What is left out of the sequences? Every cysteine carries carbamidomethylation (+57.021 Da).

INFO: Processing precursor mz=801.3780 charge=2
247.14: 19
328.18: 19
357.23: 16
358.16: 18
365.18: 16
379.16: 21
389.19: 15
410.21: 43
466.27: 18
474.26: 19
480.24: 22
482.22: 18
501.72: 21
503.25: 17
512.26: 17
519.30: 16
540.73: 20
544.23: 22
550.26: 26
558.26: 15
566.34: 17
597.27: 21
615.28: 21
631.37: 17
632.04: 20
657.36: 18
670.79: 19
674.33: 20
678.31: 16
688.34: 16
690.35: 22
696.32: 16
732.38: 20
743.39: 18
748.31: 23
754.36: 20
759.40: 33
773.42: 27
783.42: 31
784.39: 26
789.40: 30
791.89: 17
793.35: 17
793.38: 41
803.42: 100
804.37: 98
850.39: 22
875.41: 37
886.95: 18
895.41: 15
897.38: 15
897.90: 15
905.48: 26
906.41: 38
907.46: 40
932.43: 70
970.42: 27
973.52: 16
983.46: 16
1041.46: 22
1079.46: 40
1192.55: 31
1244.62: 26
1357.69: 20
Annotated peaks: y7 at 804.37 | y8 at 875.41 | y9 at 932.43 | y10 at 1079.46 | y11 at 1192.55 | y12++ at 678.31 | b2 at 247.14 | b3 at 410.21 | b8-H2O at 895.41 | LM[Oxidation]GA internal at 389.19
Putative IDs:
  FVYLM[Oxidation]GADDVNVDK (good)
Mods: oxidation on M5; Precursor error: -1.8 ppm; Share of listed intensity explained: 24%; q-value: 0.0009; Neutral mass: 1600.741 Da

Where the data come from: Sampled organism(s): Arabidopsis thaliana. Sample details: extract: IgG bead affinity purification, in-gel tryptic digest. Proteins were proteolysed with trypsin. The instrument used was maXis.